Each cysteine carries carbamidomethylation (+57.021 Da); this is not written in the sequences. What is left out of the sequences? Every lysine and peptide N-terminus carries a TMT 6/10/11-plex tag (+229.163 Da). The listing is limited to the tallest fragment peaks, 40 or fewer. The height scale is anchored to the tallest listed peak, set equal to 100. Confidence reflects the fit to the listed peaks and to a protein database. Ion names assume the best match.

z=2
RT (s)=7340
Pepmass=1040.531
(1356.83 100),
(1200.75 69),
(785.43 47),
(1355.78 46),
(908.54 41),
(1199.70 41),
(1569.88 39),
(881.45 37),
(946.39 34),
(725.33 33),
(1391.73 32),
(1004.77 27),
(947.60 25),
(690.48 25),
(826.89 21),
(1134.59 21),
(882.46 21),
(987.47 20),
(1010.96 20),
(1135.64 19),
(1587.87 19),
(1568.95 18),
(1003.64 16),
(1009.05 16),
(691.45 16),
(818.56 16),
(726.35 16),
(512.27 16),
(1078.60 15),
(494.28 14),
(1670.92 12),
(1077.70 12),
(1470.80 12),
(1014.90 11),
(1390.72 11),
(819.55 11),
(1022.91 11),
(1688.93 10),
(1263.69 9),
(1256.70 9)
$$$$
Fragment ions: 494.28 b2; 512.27 y5; 690.48 b4; 725.33 y7; 726.35 y7 iso1; 818.56 b5; 819.55 b5 iso1; 881.45 y9; 882.46 y9 iso1; 946.39 b6; 1003.64 b7; 1077.70 y11; 1134.59 y12; 1135.64 y12 iso1; 1199.70 b9; 1256.70 b10; 1355.78 b11; 1390.72 y14; 1568.95 b13; 1670.92 y17-NH3
Peptide call: YTPVQQGPVGVNVTYGGD (99%)
Theoretical neutral mass: 2079.0476 Da
Intensity explained: 43%
Taxon: Homo sapiens
Termini: one end was not made by the enzyme

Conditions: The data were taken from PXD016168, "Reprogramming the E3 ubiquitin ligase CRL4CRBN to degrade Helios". Taxon: Homo sapiens. Recorded for this sample: run type: fraction series; strain: Jurkat; material: cells; health: T-cell acute lymphoblastic leukemia cell line; time: 4 hours; tmt channels: vehicle (DMSO) x3, ALV1 1 µM, ALV2 1 µM; fraction: 15. Peptides were produced with trypsin as the protease. Instrument = Orbitrap Fusion Lumos; fragmentation = CID. Fragments were measured at unit resolution, so match them within 0.5 m/z.